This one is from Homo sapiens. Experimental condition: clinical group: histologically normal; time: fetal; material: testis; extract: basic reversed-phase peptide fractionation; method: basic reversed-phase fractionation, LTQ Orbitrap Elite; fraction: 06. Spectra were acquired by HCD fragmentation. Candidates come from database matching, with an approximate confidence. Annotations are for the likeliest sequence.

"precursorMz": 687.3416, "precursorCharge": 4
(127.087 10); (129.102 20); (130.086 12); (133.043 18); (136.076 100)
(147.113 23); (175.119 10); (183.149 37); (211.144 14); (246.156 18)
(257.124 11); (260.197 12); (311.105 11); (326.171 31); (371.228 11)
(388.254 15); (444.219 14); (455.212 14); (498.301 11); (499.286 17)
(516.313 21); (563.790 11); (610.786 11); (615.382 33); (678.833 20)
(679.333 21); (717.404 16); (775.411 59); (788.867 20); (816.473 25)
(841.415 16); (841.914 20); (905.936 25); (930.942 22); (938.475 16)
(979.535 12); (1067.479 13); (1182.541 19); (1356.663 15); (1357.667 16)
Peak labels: 136.076 (imm. Y), 775.411 (y6), 183.149 (int. PI-CO), 615.382 (y5), 326.171 (int. PID), 147.113 (y1), 516.313 (y4), 129.102 (y1-H2O), 1182.541 (y9), 133.043 (imm. C(cam)), 499.286 (y4-NH3), 938.475 (y7), 388.254 (y3), 455.212 (int. EPID), 211.144 (int. PI), 260.197 (y2), 130.086 (y1-NH3), 498.301 (y4-H2O), 257.124 (int. QQ), 371.228 (y3-NH3)
Suggested sequence: [Acetyl]-KKGFEVIYMSEPIDEYC[Carbamidomethyl]VQQLK
Confidence: very likely, 90%
Also possible: none
Chemical formula: C124H192N28O38S2
Monoisotopic mass: 2745.3394 Da
Cleavages seen: 8 of 21
Protein match: Putative heat shock protein HSP 90-beta 4 (HSP90AB4P, Q58FF6)
Neutral mass: 2745.337 Da